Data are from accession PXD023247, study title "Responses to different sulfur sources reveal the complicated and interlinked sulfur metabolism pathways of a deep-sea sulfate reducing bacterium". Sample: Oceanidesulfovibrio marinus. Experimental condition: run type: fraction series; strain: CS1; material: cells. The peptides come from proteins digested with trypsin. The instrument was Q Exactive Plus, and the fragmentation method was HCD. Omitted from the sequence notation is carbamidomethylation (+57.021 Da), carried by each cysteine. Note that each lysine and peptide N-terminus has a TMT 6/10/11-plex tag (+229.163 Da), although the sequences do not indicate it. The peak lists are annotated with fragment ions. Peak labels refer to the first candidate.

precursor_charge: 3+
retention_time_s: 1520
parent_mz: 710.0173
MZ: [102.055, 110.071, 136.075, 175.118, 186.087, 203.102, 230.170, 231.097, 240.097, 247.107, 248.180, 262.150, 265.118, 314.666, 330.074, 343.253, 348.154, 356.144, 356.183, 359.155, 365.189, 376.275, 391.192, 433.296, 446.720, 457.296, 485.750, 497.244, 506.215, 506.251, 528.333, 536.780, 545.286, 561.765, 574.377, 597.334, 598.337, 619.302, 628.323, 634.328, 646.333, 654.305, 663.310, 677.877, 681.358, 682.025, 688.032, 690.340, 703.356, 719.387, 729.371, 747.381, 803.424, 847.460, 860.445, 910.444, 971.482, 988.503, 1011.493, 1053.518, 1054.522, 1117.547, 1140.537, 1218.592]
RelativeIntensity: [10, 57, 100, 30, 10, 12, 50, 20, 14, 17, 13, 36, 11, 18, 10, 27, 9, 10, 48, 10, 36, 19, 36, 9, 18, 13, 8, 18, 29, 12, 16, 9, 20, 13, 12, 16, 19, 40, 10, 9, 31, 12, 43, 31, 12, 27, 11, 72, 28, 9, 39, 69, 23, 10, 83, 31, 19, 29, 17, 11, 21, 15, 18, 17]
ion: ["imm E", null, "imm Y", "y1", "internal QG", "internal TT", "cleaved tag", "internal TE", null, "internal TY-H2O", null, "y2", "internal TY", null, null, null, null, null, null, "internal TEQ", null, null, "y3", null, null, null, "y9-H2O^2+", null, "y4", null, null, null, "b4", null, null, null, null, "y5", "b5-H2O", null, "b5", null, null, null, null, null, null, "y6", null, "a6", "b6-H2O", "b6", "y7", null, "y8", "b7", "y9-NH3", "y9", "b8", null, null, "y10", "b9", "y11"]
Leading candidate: SGGNTTYTEQGLALDESR
Match probability: 99%
Runners-up: none
Modifications: only the fixed ones; Error: +0.8 ppm; Explained intensity: 59%; Cleavages seen: 14 of 17; Residues the ladder does not order: S1-N4